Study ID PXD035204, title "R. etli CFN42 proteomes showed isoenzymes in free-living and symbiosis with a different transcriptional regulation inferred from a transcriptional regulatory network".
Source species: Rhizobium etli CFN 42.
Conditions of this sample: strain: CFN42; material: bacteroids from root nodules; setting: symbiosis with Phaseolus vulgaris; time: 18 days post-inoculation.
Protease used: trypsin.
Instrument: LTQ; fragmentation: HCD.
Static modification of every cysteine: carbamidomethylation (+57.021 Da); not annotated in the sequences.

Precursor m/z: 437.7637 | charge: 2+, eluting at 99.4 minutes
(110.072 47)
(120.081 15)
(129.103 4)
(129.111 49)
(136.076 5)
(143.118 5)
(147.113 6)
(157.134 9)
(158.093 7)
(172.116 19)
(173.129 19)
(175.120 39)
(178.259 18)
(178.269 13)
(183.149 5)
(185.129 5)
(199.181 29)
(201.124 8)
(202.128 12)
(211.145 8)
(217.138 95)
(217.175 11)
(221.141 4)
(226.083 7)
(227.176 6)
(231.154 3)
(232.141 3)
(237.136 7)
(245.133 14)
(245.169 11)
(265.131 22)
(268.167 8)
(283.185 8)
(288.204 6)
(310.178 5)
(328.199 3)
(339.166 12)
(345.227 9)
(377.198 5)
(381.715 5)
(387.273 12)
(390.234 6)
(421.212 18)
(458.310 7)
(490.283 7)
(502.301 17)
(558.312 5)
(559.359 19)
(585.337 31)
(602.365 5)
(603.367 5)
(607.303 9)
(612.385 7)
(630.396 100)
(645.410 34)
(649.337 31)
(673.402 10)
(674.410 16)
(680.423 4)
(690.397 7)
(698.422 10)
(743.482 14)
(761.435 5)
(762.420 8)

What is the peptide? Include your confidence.
* MIATLLGR, probability 0.99

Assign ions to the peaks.
175.120 (y1); 232.141 (y2); 345.227 (y3); 458.310 (y4); 559.359 (y5); 630.396 (y6); 743.482 (y7); 245.133 (b2); 158.093 (y1-NH3); 328.199 (y3-NH3); 612.385 (y6-H2O); 217.138 (a2)

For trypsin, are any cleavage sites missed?
There are none.

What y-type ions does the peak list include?
y1, y2, y3, y4, y5, y6 and y7.